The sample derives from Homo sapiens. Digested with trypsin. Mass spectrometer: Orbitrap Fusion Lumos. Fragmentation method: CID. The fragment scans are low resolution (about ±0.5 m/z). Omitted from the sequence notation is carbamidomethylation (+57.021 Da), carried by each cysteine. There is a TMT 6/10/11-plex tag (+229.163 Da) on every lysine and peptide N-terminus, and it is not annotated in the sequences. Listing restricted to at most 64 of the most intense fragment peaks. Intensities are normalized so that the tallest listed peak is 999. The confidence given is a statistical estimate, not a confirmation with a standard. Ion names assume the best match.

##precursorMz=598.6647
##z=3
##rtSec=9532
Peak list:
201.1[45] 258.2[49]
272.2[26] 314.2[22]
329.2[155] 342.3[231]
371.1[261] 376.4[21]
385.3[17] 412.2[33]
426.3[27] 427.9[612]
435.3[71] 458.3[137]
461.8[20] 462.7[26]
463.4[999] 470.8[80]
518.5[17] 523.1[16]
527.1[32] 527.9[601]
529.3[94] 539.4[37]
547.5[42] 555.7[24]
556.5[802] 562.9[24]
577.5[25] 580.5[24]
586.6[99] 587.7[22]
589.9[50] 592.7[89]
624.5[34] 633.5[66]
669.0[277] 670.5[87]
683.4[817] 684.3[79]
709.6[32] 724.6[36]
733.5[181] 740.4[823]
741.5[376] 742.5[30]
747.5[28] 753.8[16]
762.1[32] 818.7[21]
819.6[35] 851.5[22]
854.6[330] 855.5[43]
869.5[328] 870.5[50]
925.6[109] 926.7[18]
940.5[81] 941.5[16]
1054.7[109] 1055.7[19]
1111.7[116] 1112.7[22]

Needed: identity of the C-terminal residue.
Arginine, symbol R.

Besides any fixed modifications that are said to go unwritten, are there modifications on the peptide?
No, none.

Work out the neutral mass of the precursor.
1792.972 Da [(m/z − 1.00728) × 3].

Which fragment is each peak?
mz,ion
272.2,y2
329.2,y3
342.3,y7++
371.1,y8++
427.9,b6++
435.3,y9++
458.3,y4
461.8,y10-H2O++
463.4,b7++
470.8,y10++
529.3,y5
539.4,b3
547.5,b9-H2O++
556.5,b9++
562.9,y12++
592.7,p-H2O+++
624.5,b11-H2O++
633.5,b11++
669.0,b12++
670.5,b4
683.4,y7
684.3,y7 iso1
733.5,b13++
740.4,y8
762.1,b14++
854.6,b6
855.5,b6 iso1
869.5,y9
870.5,y9 iso1
925.6,b7
926.7,b7 iso1
940.5,y10
941.5,y10 iso1
1054.7,b8
1055.7,b8 iso1
1111.7,b9
1112.7,b9 iso1

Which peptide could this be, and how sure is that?
PVLMALAEGPGAEGPR
Probability: 99%

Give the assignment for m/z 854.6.
m/z 854.6 represents b6, namely the first 6 residues (PVLMAL), charge 1+.

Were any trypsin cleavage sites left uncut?
No missed cleavages.

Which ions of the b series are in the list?
b3, b4, b6, b7, b8, b9, b11, b12, b13 and b14.